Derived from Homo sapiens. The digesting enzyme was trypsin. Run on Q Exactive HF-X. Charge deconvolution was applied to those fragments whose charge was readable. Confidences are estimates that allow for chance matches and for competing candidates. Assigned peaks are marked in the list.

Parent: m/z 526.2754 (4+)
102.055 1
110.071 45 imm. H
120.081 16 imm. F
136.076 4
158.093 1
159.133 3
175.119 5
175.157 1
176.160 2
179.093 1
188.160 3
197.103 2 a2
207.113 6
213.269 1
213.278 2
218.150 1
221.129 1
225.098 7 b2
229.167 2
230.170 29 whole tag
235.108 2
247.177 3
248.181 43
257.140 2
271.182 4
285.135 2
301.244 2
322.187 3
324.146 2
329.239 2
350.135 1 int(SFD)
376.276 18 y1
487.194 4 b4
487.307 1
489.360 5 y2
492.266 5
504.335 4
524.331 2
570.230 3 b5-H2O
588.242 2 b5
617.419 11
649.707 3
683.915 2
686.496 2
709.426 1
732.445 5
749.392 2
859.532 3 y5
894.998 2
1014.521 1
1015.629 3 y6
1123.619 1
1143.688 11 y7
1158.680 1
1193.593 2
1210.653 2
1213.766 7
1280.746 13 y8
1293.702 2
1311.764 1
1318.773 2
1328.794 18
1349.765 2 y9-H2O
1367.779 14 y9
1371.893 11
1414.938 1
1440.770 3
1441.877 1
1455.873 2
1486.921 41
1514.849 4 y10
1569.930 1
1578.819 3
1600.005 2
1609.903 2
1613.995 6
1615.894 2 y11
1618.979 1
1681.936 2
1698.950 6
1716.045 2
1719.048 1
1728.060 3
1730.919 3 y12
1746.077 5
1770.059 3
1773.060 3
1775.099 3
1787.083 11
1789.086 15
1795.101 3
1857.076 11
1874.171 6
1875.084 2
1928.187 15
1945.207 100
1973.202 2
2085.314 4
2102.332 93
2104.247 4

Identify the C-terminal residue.
K = lysine.

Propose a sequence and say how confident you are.
HSFDTFSHQRPC[Carbamidomethyl]LLK[TMT6plex]
ID confidence: 99%

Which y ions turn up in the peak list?
y1, y2, y5, y6, y7, y8, y9, y10, y11 and y12.